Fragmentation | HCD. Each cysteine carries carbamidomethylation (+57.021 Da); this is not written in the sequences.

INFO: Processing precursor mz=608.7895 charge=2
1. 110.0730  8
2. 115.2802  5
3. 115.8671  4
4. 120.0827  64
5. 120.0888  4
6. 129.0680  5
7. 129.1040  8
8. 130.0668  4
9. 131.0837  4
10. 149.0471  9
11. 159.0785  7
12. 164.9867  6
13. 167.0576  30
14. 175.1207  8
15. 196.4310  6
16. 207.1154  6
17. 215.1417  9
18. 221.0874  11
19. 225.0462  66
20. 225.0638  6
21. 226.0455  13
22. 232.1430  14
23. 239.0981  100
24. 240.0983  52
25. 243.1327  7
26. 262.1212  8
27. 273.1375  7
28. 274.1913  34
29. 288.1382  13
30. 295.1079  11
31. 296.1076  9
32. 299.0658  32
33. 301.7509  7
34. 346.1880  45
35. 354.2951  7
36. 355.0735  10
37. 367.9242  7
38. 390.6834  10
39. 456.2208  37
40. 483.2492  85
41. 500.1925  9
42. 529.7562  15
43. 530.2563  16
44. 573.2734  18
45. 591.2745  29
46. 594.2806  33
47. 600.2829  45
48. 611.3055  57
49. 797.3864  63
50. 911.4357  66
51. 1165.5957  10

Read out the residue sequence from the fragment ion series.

Precursor neutral mass is 1215.564 Da (m/z 608.7895, charge state 2+).

y ions in order from the C-terminus, measured from water plus a proton (19.018):
y1 175.1207: +156.1029 = R
y2 232.1430: +57.0223 = G
y3 346.1880: +114.0450 = N
y4 483.2492: +137.0612 = H
y5 611.3055: +128.0563 = Q
y6 797.3864: +186.0809 = W
y7 911.4357: +114.0493 = N
MH+ exceeds the last y ion by 305.14, corresponding to a gap, left open

Partial sequence: <305.14>NWQHNGR.

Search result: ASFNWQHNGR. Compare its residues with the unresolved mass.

Gap 305.14 -> ASF (305.138)
The peptide's calculated mass is 1215.553 Da.

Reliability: near certain, 99%
Labelled peaks: y1 = 175.12 | y2 = 232.14 | y3 = 346.19 | y4 = 483.25 | y5 = 611.31 | y6 = 797.39 | y7 = 911.44 | y7++ = 456.22 | y8++ = 529.76 | y9++ = 573.27 | b2 = 159.08 | y5-NH3 = 594.28 | y6-NH3++ = 390.68 | b3-H2O = 288.14 | a2 = 131.08 | prec-NH3++ = 600.28 | int(FN) = 262.12 | imm(H) = 110.07 | imm(F) = 120.08 | y8++ M+1 = 530.26